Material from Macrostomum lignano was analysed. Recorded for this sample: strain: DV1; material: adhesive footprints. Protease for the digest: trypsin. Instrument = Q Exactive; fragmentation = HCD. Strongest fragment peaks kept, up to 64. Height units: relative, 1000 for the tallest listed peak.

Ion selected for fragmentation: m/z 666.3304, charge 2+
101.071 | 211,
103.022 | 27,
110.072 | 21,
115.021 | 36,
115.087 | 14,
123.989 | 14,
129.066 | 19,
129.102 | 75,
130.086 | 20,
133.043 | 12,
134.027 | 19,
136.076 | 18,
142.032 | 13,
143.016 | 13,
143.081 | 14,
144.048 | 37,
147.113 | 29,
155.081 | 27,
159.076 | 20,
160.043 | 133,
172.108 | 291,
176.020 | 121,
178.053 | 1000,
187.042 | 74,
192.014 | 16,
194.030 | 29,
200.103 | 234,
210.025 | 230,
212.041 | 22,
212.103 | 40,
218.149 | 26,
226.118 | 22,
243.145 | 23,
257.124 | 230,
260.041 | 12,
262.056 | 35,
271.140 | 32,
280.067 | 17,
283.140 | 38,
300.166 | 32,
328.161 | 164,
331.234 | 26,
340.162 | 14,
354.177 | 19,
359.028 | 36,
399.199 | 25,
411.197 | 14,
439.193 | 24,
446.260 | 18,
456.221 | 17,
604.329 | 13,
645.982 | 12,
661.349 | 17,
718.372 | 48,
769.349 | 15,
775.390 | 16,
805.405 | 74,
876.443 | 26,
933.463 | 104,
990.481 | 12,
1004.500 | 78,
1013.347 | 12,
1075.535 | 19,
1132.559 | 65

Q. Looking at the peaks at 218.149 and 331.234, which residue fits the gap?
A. The interval measures 113.085 and matches leucine or isoleucine (L/I), residue mass 113.084.

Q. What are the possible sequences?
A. [+57.0215]-AAGAAGASGGGTDLAK
ID confidence: 0.85

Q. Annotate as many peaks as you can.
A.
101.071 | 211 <a_1>,
103.022 | 27 <n/a>,
110.072 | 21 <n/a>,
115.021 | 36 <n/a>,
115.087 | 14 <int AA-CO>,
123.989 | 14 <n/a>,
129.066 | 19 <b_1>,
129.102 | 75 <y_1-H2O>,
130.086 | 20 <y_1-NH3>,
133.043 | 12 <n/a>,
134.027 | 19 <n/a>,
136.076 | 18 <n/a>,
142.032 | 13 <n/a>,
143.016 | 13 <n/a>,
143.081 | 14 <int AA>,
144.048 | 37 <n/a>,
147.113 | 29 <y_1>,
155.081 | 27 <n/a>,
159.076 | 20 <int AS>,
160.043 | 133 <n/a>,
172.108 | 291 <a_2>,
176.020 | 121 <n/a>,
178.053 | 1000 <n/a>,
187.042 | 74 <n/a>,
192.014 | 16 <n/a>,
194.030 | 29 <n/a>,
200.103 | 234 <b_2>,
210.025 | 230 <n/a>,
212.041 | 22 <n/a>,
212.103 | 40 <n/a>,
218.149 | 26 <y_2>,
226.118 | 22 <n/a>,
243.145 | 23 <n/a>,
257.124 | 230 <b_3>,
260.041 | 12 <n/a>,
262.056 | 35 <n/a>,
271.140 | 32 <int AGAA>,
280.067 | 17 <n/a>,
283.140 | 38 <n/a>,
300.166 | 32 <a_4>,
328.161 | 164 <b_4>,
331.234 | 26 <y_3>,
340.162 | 14 <n/a>,
354.177 | 19 <n/a>,
359.028 | 36 <n/a>,
399.199 | 25 <b_5>,
411.197 | 14 <n/a>,
439.193 | 24 <n/a>,
446.260 | 18 <y_4>,
456.221 | 17 <b_6>,
604.329 | 13 <y_6>,
645.982 | 12 <n/a>,
661.349 | 17 <y_7>,
718.372 | 48 <y_8>,
769.349 | 15 <n/a>,
775.390 | 16 <n/a>,
805.405 | 74 <y_9>,
876.443 | 26 <y_10>,
933.463 | 104 <y_11>,
990.481 | 12 <n/a>,
1004.500 | 78 <y_12>,
1013.347 | 12 <n/a>,
1075.535 | 19 <y_13>,
1132.559 | 65 <y_14>

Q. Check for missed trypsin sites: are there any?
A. Zero.

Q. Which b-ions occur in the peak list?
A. b1, b2, b3, b4, b5 and b6.

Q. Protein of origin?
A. NAC-A/B domain-containing protein (A0A1I8H889), residues 237 to 252; the same sequence is also encoded elsewhere (other genes: 2).